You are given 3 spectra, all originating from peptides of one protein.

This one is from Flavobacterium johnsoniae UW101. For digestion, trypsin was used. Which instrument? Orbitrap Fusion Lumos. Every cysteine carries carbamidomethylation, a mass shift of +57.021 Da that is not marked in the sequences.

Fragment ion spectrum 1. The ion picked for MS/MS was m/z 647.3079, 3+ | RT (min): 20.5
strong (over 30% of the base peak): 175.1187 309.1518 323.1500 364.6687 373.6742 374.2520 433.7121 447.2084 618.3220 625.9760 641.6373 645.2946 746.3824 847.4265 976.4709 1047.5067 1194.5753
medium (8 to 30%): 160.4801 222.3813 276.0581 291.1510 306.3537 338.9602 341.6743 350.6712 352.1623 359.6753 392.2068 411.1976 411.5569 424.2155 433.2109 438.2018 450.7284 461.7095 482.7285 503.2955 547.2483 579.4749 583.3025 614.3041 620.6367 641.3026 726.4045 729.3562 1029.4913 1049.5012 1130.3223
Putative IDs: {"RFM(ox)GHTFAETQDEAKR": "very strong, 99%"}
Fragment matches:
175.1187	y1+
323.1500	b5++
364.6687	b6-H2O++
373.6742	b6++
374.2520	y3+
424.2155	y7++
438.2018	b7-H2O++
447.2084	b7++
482.7285	b8++
503.2955	y4+
547.2483	b9++
618.3220	y5+
625.9760	parent-CH4SO+++
641.3026	parent-H2O+++
641.6373	parent-NH3+++
645.2946	b5+
729.3562	y6-NH3+
746.3824	y6+
847.4265	y7+
976.4709	y8+
1029.4913	y9-H2O+
1047.5067	y9+
1194.5753	y10+

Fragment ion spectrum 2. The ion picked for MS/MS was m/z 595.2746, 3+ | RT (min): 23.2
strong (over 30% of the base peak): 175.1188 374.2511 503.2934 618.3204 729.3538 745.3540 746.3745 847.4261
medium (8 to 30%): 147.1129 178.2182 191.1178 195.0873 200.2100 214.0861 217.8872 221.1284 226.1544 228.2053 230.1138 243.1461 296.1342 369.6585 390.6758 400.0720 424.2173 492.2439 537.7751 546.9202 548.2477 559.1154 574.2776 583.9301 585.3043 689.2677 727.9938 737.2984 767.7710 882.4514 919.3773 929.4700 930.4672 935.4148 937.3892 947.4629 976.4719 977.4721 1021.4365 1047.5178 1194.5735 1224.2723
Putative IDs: {"FM(ox)GHTFAETQDEAKR": "very strong, 99%"}
Fragment matches:
175.1188	y1+
195.0873	int(GH)
230.1138	int(TQ)
243.1461	y4-H2O++
296.1342	int(GHT)
374.2511	y3+
424.2173	y7++
503.2934	y4+
618.3204	y5+
729.3538	y6-NH3+
745.3540	y13++
746.3745	y6+
847.4261	y7+
919.3773	b8-H2O+
937.3892	b8+
976.4719	y8+
977.4721	y8+ M+1
1194.5735	y10+

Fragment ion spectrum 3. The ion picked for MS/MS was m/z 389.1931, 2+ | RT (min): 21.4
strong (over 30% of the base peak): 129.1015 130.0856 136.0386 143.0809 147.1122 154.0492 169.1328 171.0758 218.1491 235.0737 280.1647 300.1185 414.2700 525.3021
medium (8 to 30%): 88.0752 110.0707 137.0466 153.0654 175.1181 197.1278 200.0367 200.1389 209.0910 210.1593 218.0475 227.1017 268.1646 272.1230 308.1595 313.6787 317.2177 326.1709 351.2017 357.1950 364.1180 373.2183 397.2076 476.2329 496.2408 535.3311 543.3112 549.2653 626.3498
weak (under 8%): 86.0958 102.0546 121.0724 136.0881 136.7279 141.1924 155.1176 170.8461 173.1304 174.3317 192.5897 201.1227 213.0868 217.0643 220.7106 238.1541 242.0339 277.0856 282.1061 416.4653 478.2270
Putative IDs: {"SM(ox)EPVAK": "very strong, 99%"}
Fragment matches:
102.0546	immonium E
129.1015	y1-H2O+
130.0856	y1-NH3+
147.1122	y1+
171.0758	b2-CH4SO+
200.1389	y2-H2O+
201.1227	y2-NH3+
217.0643	b2-H2O+
218.1491	y2+
235.0737	b2+
268.1646	int(PVA)
300.1185	b3-CH4SO+
308.1595	int(EPV-H2O)
317.2177	y3+
326.1709	int(EPV)
357.1950	parent-CH4SO++
364.1180	b3+
397.2076	int(EPVA)
414.2700	y4+
496.2408	b5-CH4SO+
525.3021	y5-H2O+
543.3112	y5+
626.3498	y6-CH4SO+

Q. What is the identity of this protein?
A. Chaperone protein DnaK (dnaK, A5FGL1).

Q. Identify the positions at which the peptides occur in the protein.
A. RFMGHTFAETQDEAKR (71-86), FMGHTFAETQDEAKR (72-86), SMEPVAK (310-316).

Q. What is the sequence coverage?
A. 23 of the 627 residues, or 4%.